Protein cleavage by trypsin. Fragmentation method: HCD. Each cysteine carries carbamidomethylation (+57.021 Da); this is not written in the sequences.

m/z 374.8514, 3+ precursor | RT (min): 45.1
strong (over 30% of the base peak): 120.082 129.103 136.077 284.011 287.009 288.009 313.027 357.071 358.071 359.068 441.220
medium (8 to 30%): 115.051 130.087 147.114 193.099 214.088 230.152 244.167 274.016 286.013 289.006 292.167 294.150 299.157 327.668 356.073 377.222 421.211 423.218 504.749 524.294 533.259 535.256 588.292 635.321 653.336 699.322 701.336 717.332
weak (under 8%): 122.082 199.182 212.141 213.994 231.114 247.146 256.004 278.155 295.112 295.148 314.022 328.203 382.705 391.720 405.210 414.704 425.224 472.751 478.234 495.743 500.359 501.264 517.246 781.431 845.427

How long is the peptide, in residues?
The peptide is 9 residues long.

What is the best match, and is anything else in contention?
GGYKEFFM[+15.9949]K (confidence 0.99)

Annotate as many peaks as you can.
115.051 b2, 120.082 imm F, 129.103 y1-H2O, 130.087 y1-NH3, 136.077 imm Y, 147.114 y1, 230.152 y2-CH4SO, 294.150 y2, 377.222 y3-CH4SO, 414.704 y6-NH3 2+, 421.211 internal-YKE, 423.218 y6 2+, 441.220 y3, 472.751 y7-CH4SO 2+, 478.234 internal-GYKE, 495.743 y7-H2O 2+, 501.264 y8-CH4SO 2+, 504.749 y7 2+, 517.246 b5-H2O, 524.294 y4-CH4SO, 533.259 y8 2+, 535.256 b5, 588.292 y4, 653.336 y5-CH4SO, 699.322 y5-H2O, 717.332 y5, 781.431 y6-CH4SO, 845.427 y6